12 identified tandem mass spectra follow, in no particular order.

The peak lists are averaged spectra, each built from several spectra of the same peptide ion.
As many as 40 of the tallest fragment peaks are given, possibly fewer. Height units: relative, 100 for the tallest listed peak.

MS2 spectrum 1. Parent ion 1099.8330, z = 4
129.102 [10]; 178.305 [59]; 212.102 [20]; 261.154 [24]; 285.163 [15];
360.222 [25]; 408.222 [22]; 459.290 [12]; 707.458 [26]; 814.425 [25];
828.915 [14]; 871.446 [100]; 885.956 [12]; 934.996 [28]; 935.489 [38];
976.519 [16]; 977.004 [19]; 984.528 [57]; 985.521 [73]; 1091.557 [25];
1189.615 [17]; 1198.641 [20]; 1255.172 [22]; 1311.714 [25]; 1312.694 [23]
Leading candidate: AGRPVLISTGDKDM[+15.9949]AQLVTPNITLINTM[+15.9949]TNTILGPEEVVNK (90%)
Modified residues: oxidation on M14 and oxidation on M28
Theoretical neutral mass: 4395.3029 Da
Annotation:
129.102 [10] = y1-H2O; 178.305 [59] = ?; 212.102 [20] = int(PN); 261.154 [24] = y2; 285.163 [15] = b3;
360.222 [25] = y3; 408.222 [22] = ?; 459.290 [12] = y4; 707.458 [26] = b7; 814.425 [25] = y7;
828.915 [14] = b16++; 871.446 [100] = y8; 885.956 [12] = ?; 934.996 [28] = b18++; 935.489 [38] = b18++ isotope;
976.519 [16] = b19-H2O++; 977.004 [19] = b19-NH3++; 984.528 [57] = y9; 985.521 [73] = b19++; 1091.557 [25] = ?;
1189.615 [17] = b23-NH3++; 1198.641 [20] = ?; 1255.172 [22] = ?; 1311.714 [25] = ?; 1312.694 [23] = y12

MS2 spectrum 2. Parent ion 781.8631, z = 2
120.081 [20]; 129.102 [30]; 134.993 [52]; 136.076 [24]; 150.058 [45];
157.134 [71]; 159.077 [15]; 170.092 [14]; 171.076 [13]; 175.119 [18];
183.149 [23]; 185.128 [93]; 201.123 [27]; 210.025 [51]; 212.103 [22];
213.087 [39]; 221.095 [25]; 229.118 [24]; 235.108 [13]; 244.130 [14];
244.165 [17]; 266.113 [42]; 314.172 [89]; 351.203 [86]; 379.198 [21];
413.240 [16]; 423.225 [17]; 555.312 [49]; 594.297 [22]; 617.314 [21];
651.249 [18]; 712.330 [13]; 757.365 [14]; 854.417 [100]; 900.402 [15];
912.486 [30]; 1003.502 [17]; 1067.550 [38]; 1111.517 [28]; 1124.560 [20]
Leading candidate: ALEVADKANPDMSAM (99%)
Modified residues: none
Theoretical neutral mass: 1561.7116 Da
Annotation:
120.081 [20] = ?; 129.102 [30] = ?; 134.993 [52] = ?; 136.076 [24] = ?; 150.058 [45] = y1;
157.134 [71] = a2; 159.077 [15] = ?; 170.092 [14] = ?; 171.076 [13] = ?; 175.119 [18] = ?;
183.149 [23] = ?; 185.128 [93] = b2; 201.123 [27] = ?; 210.025 [51] = ?; 212.103 [22] = ?;
213.087 [39] = ?; 221.095 [25] = y2; 229.118 [24] = ?; 235.108 [13] = ?; 244.130 [14] = ?;
244.165 [17] = ?; 266.113 [42] = ?; 314.172 [89] = b3; 351.203 [86] = ?; 379.198 [21] = ?;
413.240 [16] = b4; 423.225 [17] = ?; 555.312 [49] = ?; 594.297 [22] = ?; 617.314 [21] = ?;
651.249 [18] = y6; 712.330 [13] = ?; 757.365 [14] = ?; 854.417 [100] = ?; 900.402 [15] = ?;
912.486 [30] = b9; 1003.502 [17] = ?; 1067.550 [38] = ?; 1111.517 [28] = ?; 1124.560 [20] = b11

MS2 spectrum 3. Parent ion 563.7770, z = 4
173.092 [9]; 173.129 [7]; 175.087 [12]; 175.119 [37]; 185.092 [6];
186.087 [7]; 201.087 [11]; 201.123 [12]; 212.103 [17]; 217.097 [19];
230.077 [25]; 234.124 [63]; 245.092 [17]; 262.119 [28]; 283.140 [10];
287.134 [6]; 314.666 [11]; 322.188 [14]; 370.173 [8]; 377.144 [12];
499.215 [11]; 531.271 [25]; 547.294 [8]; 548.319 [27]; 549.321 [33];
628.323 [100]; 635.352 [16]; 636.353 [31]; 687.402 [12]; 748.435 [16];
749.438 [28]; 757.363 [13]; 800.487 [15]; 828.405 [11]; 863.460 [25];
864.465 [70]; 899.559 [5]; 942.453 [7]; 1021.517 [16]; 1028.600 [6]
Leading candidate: AEEAGVDLVEISPNAEPPVC[+57.0215]R (90%)
Modified residues: carbamidomethylation on C20
Theoretical neutral mass: 2251.0791 Da
Annotation:
173.092 [9] = a2; 173.129 [7] = ?; 175.087 [12] = ?; 175.119 [37] = y1; 185.092 [6] = ?;
186.087 [7] = ?; 201.087 [11] = b2; 201.123 [12] = ?; 212.103 [17] = ?; 217.097 [19] = ?;
230.077 [25] = ?; 234.124 [63] = ?; 245.092 [17] = ?; 262.119 [28] = ?; 283.140 [10] = int(PNA);
287.134 [6] = ?; 314.666 [11] = y5++; 322.188 [14] = ?; 370.173 [8] = int(SPNA); 377.144 [12] = ?;
499.215 [11] = ?; 531.271 [25] = y4; 547.294 [8] = ?; 548.319 [27] = ?; 549.321 [33] = ?;
628.323 [100] = y5; 635.352 [16] = ?; 636.353 [31] = ?; 687.402 [12] = ?; 748.435 [16] = ?;
749.438 [28] = ?; 757.363 [13] = y6; 800.487 [15] = ?; 828.405 [11] = y7; 863.460 [25] = ?;
864.465 [70] = ?; 899.559 [5] = ?; 942.453 [7] = y8; 1021.517 [16] = ?; 1028.600 [6] = ?

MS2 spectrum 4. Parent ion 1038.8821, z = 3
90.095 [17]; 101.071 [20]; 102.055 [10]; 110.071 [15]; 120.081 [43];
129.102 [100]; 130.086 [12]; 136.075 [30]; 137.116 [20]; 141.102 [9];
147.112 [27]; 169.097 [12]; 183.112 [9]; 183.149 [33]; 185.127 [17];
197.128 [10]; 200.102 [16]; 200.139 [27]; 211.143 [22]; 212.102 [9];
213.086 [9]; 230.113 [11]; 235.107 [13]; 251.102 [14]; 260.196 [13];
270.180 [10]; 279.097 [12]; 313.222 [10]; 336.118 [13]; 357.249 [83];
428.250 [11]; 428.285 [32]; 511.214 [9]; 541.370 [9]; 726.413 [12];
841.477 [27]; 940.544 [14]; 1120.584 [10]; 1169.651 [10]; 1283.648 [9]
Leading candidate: AKLDANLKDFEAQLASTETQVGNELAPLK (90%)
Modified residues: none
Theoretical neutral mass: 3113.6245 Da
Annotation:
90.095 [17] = ?; 101.071 [20] = imm(Q); 102.055 [10] = imm(E); 110.071 [15] = ?; 120.081 [43] = imm(F);
129.102 [100] = y1-H2O; 130.086 [12] = y1-NH3; 136.075 [30] = ?; 137.116 [20] = ?; 141.102 [9] = int(AP-CO);
147.112 [27] = y1; 169.097 [12] = int(AP); 183.112 [9] = b2-NH3; 183.149 [33] = int(PL-CO); 185.127 [17] = int(LA);
197.128 [10] = ?; 200.102 [16] = int(AQ); 200.139 [27] = b2; 211.143 [22] = int(PL); 212.102 [9] = int(TQ-H2O);
213.086 [9] = ?; 230.113 [11] = int(TQ); 235.107 [13] = ?; 251.102 [14] = ?; 260.196 [13] = y2;
270.180 [10] = ?; 279.097 [12] = ?; 313.222 [10] = b3; 336.118 [13] = ?; 357.249 [83] = y3;
428.250 [11] = b4; 428.285 [32] = y4; 511.214 [9] = ?; 541.370 [9] = y5; 726.413 [12] = b7;
841.477 [27] = y8; 940.544 [14] = y9; 1120.584 [10] = ?; 1169.651 [10] = y11; 1283.648 [9] = ?

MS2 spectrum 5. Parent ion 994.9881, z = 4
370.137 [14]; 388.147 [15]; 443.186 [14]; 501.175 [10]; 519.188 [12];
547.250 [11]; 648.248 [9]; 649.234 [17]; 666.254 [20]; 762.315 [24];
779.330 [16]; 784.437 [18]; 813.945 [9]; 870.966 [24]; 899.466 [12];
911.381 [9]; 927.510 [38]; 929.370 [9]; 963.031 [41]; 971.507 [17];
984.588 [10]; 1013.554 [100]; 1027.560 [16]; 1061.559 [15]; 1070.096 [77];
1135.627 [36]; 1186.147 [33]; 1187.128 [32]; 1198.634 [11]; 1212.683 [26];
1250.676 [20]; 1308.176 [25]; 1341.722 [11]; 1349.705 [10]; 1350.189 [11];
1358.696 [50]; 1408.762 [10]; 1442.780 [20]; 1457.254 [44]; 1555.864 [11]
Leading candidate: ADNSMFIGNDPVTDETMITALNALTEGKKDTTIFFR (99%)
Modified residues: none
Theoretical neutral mass: 3975.9234 Da
Annotation:
370.137 [14] = b4-H2O; 388.147 [15] = b4; 443.186 [14] = ?; 501.175 [10] = b5-H2O; 519.188 [12] = b5;
547.250 [11] = ?; 648.248 [9] = b6-H2O; 649.234 [17] = b6-NH3; 666.254 [20] = b6; 762.315 [24] = b7-NH3;
779.330 [16] = b7; 784.437 [18] = y6; 813.945 [9] = y14++; 870.966 [24] = y15++; 899.466 [12] = y7;
911.381 [9] = ?; 927.510 [38] = y16++; 929.370 [9] = ?; 963.031 [41] = y17++; 971.507 [17] = y26+++;
984.588 [10] = ?; 1013.554 [100] = y18++; 1027.560 [16] = y8; 1061.559 [15] = ?; 1070.096 [77] = y19++;
1135.627 [36] = y20++; 1186.147 [33] = y21++; 1187.128 [32] = ?; 1198.634 [11] = ?; 1212.683 [26] = y10;
1250.676 [20] = y22++; 1308.176 [25] = y23++; 1341.722 [11] = y11; 1349.705 [10] = y24-H2O++; 1350.189 [11] = y24-NH3++;
1358.696 [50] = y24++; 1408.762 [10] = ?; 1442.780 [20] = y12; 1457.254 [44] = ?; 1555.864 [11] = y13

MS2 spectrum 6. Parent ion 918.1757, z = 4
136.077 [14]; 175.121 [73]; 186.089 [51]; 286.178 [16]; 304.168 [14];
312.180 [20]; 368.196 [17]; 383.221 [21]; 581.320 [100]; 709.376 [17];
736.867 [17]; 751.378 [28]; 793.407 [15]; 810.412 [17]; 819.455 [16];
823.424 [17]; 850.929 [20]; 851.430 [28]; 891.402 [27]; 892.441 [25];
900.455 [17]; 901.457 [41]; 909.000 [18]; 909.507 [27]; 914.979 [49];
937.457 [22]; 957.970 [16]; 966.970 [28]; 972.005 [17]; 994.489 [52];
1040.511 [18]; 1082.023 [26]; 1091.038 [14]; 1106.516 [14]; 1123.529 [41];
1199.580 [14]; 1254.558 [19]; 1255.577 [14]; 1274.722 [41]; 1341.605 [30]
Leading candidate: ANISVHEPRQPQDIDTMFTFSMEGN[+0.9840]NQPTAHR (85%); else ANISVHEPRQPQDIDTMFTFSMEGNN[+0.9840]QPTAHR (15%)
These differ only in where the modification sits.
Modified residues: deamidation on N25
Theoretical neutral mass: 3668.6736 Da
Annotation, assuming the first:
136.077 [14] = ?; 175.121 [73] = y1; 186.089 [51] = b2; 286.178 [16] = ?; 304.168 [14] = ?;
312.180 [20] = y2; 368.196 [17] = b4-H2O; 383.221 [21] = y3; 581.320 [100] = y5; 709.376 [17] = y6;
736.867 [17] = b13++; 751.378 [28] = b7; 793.407 [15] = b14++; 810.412 [17] = ?; 819.455 [16] = ?;
823.424 [17] = y7; 850.929 [20] = b15++; 851.430 [28] = b15++ isotope; 891.402 [27] = ?; 892.441 [25] = b23+++;
900.455 [17] = ?; 901.457 [41] = b16++; 909.000 [18] = ?; 909.507 [27] = ?; 914.979 [49] = ?;
937.457 [22] = ?; 957.970 [16] = b17-H2O++; 966.970 [28] = b17++; 972.005 [17] = ?; 994.489 [52] = ?;
1040.511 [18] = b18++; 1082.023 [26] = b19-H2O++; 1091.038 [14] = b19++; 1106.516 [14] = y10-H2O; 1123.529 [41] = ?;
1199.580 [14] = b21-NH3++; 1254.558 [19] = ?; 1255.577 [14] = y11; 1274.722 [41] = ?; 1341.605 [30] = ?

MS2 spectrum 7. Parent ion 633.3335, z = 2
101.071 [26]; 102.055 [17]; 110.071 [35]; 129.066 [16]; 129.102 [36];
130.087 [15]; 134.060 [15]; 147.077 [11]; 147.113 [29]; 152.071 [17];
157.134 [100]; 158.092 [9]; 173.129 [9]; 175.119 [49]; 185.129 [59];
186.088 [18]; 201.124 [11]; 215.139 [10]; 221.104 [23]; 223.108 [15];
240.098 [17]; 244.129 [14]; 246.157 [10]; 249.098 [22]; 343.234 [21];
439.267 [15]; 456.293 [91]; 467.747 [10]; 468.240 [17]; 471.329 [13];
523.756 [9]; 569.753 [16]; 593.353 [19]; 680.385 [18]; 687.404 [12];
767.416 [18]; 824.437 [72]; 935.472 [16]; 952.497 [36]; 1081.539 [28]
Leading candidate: ALEQGSSHPLAR (99%)
Modified residues: none
Theoretical neutral mass: 1264.6524 Da
Annotation:
101.071 [26] = imm(Q); 102.055 [17] = imm(E); 110.071 [35] = imm(H); 129.066 [16] = ?; 129.102 [36] = ?;
130.087 [15] = ?; 134.060 [15] = ?; 147.077 [11] = ?; 147.113 [29] = ?; 152.071 [17] = ?;
157.134 [100] = a2; 158.092 [9] = y1-NH3; 173.129 [9] = ?; 175.119 [49] = y1; 185.129 [59] = b2;
186.088 [18] = int(QG); 201.124 [11] = ?; 215.139 [10] = ?; 221.104 [23] = ?; 223.108 [15] = ?;
240.098 [17] = ?; 244.129 [14] = ?; 246.157 [10] = y2; 249.098 [22] = ?; 343.234 [21] = ?;
439.267 [15] = y4-NH3; 456.293 [91] = y4; 467.747 [10] = y9-H2O++; 468.240 [17] = y9-NH3++; 471.329 [13] = ?;
523.756 [9] = ?; 569.753 [16] = ?; 593.353 [19] = y5; 680.385 [18] = y6; 687.404 [12] = ?;
767.416 [18] = y7; 824.437 [72] = y8; 935.472 [16] = y9-NH3; 952.497 [36] = y9; 1081.539 [28] = y10

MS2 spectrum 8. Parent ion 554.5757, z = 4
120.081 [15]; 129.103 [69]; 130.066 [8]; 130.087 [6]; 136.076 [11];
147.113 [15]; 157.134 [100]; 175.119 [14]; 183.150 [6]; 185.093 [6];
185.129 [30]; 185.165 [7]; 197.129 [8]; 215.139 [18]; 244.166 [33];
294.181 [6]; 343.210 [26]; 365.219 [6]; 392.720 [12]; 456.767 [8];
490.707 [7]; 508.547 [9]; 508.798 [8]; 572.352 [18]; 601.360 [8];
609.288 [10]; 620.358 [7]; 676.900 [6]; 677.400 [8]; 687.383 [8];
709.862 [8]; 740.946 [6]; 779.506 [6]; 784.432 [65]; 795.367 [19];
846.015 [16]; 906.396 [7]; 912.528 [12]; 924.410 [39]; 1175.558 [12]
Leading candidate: ALPN[+0.9840]QPIKLDVIKPDGQVLR (99%)
Modified residues: deamidation on N4
Theoretical neutral mass: 2214.2736 Da
Annotation:
120.081 [15] = ?; 129.103 [69] = ?; 130.066 [8] = ?; 130.087 [6] = ?; 136.076 [11] = ?;
147.113 [15] = ?; 157.134 [100] = a2; 175.119 [14] = y1; 183.150 [6] = ?; 185.093 [6] = ?;
185.129 [30] = b2; 185.165 [7] = ?; 197.129 [8] = ?; 215.139 [18] = ?; 244.166 [33] = ?;
294.181 [6] = ?; 343.210 [26] = ?; 365.219 [6] = ?; 392.720 [12] = y7++; 456.767 [8] = y8++;
490.707 [7] = ?; 508.547 [9] = y18++++; 508.798 [8] = y18++++ isotope; 572.352 [18] = y5; 601.360 [8] = ?;
609.288 [10] = ?; 620.358 [7] = y11++; 676.900 [6] = y12++; 677.400 [8] = y12++ isotope; 687.383 [8] = y6;
709.862 [8] = ?; 740.946 [6] = y13++; 779.506 [6] = ?; 784.432 [65] = y7; 795.367 [19] = ?;
846.015 [16] = y15++; 906.396 [7] = ?; 912.528 [12] = y8; 924.410 [39] = ?; 1175.558 [12] = ?

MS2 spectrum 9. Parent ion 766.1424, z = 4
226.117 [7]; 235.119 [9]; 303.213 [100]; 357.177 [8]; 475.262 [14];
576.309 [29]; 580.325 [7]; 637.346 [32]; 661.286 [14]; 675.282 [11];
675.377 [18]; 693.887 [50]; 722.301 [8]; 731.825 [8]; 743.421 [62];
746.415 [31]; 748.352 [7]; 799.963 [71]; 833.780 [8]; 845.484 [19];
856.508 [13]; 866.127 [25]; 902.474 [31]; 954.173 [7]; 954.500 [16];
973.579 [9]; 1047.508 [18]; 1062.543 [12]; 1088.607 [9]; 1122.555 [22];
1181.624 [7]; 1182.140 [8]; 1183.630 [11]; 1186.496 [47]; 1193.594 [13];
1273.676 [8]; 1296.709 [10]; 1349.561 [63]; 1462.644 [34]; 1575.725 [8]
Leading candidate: AEYTPHVDTGDYIIVLN[+0.9840]ADKVAVTGN[+0.9840]KR (99%)
Modified residues: deamidation on N17 and deamidation on N26
Theoretical neutral mass: 3060.5404 Da
Annotation:
226.117 [7] = ?; 235.119 [9] = int(PH); 303.213 [100] = y2; 357.177 [8] = ?; 475.262 [14] = y4;
576.309 [29] = y5; 580.325 [7] = y11++; 637.346 [32] = ?; 661.286 [14] = ?; 675.282 [11] = b12++;
675.377 [18] = y6; 693.887 [50] = ?; 722.301 [8] = ?; 731.825 [8] = b13++; 743.421 [62] = ?;
746.415 [31] = y7; 748.352 [7] = ?; 799.963 [71] = ?; 833.780 [8] = ?; 845.484 [19] = y8;
856.508 [13] = ?; 866.127 [25] = ?; 902.474 [31] = ?; 954.173 [7] = ?; 954.500 [16] = y26+++;
973.579 [9] = y9; 1047.508 [18] = ?; 1062.543 [12] = ?; 1088.607 [9] = y10; 1122.555 [22] = ?;
1181.624 [7] = ?; 1182.140 [8] = ?; 1183.630 [11] = ?; 1186.496 [47] = b11; 1193.594 [13] = ?;
1273.676 [8] = ?; 1296.709 [10] = ?; 1349.561 [63] = b12; 1462.644 [34] = b13; 1575.725 [8] = b14

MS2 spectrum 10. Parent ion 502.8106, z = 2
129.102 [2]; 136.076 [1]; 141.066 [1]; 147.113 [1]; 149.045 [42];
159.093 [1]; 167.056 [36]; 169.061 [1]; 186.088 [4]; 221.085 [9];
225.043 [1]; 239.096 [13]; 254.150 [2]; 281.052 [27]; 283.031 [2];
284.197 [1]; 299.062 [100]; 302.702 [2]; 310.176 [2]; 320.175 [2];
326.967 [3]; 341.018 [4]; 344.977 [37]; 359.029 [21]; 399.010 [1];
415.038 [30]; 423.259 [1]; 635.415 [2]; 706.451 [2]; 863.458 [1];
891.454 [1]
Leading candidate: ANIALVLYK (90%)
Modified residues: none
Theoretical neutral mass: 1003.6066 Da
Annotation:
129.102 [2] = y1-H2O; 136.076 [1] = imm(Y); 141.066 [1] = ?; 147.113 [1] = y1; 149.045 [42] = ?;
159.093 [1] = ?; 167.056 [36] = ?; 169.061 [1] = b2-NH3; 186.088 [4] = b2; 221.085 [9] = ?;
225.043 [1] = ?; 239.096 [13] = ?; 254.150 [2] = ?; 281.052 [27] = ?; 283.031 [2] = ?;
284.197 [1] = ?; 299.062 [100] = ?; 302.702 [2] = ?; 310.176 [2] = y2; 320.175 [2] = ?;
326.967 [3] = ?; 341.018 [4] = ?; 344.977 [37] = ?; 359.029 [21] = ?; 399.010 [1] = ?;
415.038 [30] = ?; 423.259 [1] = y3; 635.415 [2] = y5; 706.451 [2] = y6; 863.458 [1] = ?;
891.454 [1] = ?

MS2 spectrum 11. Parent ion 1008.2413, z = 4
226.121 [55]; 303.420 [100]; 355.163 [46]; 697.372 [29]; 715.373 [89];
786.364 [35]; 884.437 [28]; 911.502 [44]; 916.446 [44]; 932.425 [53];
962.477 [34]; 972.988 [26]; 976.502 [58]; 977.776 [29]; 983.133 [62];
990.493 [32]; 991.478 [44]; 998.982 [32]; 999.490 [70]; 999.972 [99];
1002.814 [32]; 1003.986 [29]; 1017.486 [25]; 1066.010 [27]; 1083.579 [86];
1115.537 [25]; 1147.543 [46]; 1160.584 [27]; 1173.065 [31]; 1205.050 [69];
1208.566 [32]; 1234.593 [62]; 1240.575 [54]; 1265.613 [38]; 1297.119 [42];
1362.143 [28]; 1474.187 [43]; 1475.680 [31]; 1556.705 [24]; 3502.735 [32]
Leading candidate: AGGKTQTAPVATPQELADYDAIIFGTPTRFGNM[+15.9949]SGQM[+15.9949]R (90%)
Modified residues: oxidation on M33 and oxidation on M37
Theoretical neutral mass: 4028.9361 Da
Annotation:
226.121 [55] = int(PQ); 303.420 [100] = ?; 355.163 [46] = int(PQE); 697.372 [29] = b8-H2O; 715.373 [89] = b8;
786.364 [35] = y14++; 884.437 [28] = y16-CH4SO++; 911.502 [44] = b10; 916.446 [44] = y16++; 932.425 [53] = ?;
962.477 [34] = ?; 972.988 [26] = y17++; 976.502 [58] = ?; 977.776 [29] = ?; 983.133 [62] = y26+++;
990.493 [32] = y37++++; 991.478 [44] = ?; 998.982 [32] = b20-H2O++; 999.490 [70] = b20-NH3++; 999.972 [99] = y18-NH3++;
1002.814 [32] = ?; 1003.986 [29] = p-NH3++++; 1017.486 [25] = ?; 1066.010 [27] = y19++; 1083.579 [86] = b12;
1115.537 [25] = y20-CH4SO++; 1147.543 [46] = y20++; 1160.584 [27] = ?; 1173.065 [31] = y21-CH4SO++; 1205.050 [69] = y21++;
1208.566 [32] = y22-CH4SO++; 1234.593 [62] = ?; 1240.575 [54] = y22++; 1265.613 [38] = ?; 1297.119 [42] = y23++;
1362.143 [28] = ?; 1474.187 [43] = y26++; 1475.680 [31] = ?; 1556.705 [24] = ?; 3502.735 [32] = ?

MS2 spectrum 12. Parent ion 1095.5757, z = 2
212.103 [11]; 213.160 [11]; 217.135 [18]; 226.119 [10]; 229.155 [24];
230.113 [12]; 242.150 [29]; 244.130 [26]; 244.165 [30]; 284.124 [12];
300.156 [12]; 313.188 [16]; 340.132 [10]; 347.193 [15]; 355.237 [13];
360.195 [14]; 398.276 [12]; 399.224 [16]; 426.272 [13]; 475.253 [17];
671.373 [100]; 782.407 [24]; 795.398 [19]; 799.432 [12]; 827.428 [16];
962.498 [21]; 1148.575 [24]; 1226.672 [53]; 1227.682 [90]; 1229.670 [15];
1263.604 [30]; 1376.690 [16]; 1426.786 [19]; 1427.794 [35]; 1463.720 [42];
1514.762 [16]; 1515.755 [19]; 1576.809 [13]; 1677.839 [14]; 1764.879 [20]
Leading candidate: AGILASTLSLDWYQPVQAEK (99%)
Modified residues: none
Theoretical neutral mass: 2189.1368 Da
Annotation:
212.103 [11] = ?; 213.160 [11] = ?; 217.135 [18] = ?; 226.119 [10] = int(QP); 229.155 [24] = ?;
230.113 [12] = ?; 242.150 [29] = b3; 244.130 [26] = ?; 244.165 [30] = ?; 284.124 [12] = ?;
300.156 [12] = ?; 313.188 [16] = ?; 340.132 [10] = ?; 347.193 [15] = y3; 355.237 [13] = b4;
360.195 [14] = ?; 398.276 [12] = a5; 399.224 [16] = ?; 426.272 [13] = b5; 475.253 [17] = y4;
671.373 [100] = y6; 782.407 [24] = y7-NH3; 795.398 [19] = ?; 799.432 [12] = y7; 827.428 [16] = ?;
962.498 [21] = y8; 1148.575 [24] = y9; 1226.672 [53] = ?; 1227.682 [90] = ?; 1229.670 [15] = ?;
1263.604 [30] = y10; 1376.690 [16] = y11; 1426.786 [19] = ?; 1427.794 [35] = ?; 1463.720 [42] = y12;
1514.762 [16] = ?; 1515.755 [19] = ?; 1576.809 [13] = y13; 1677.839 [14] = y14; 1764.879 [20] = y15

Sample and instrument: The sample analysed here came from Escherichia coli. Fragmentation was carried out by HCD.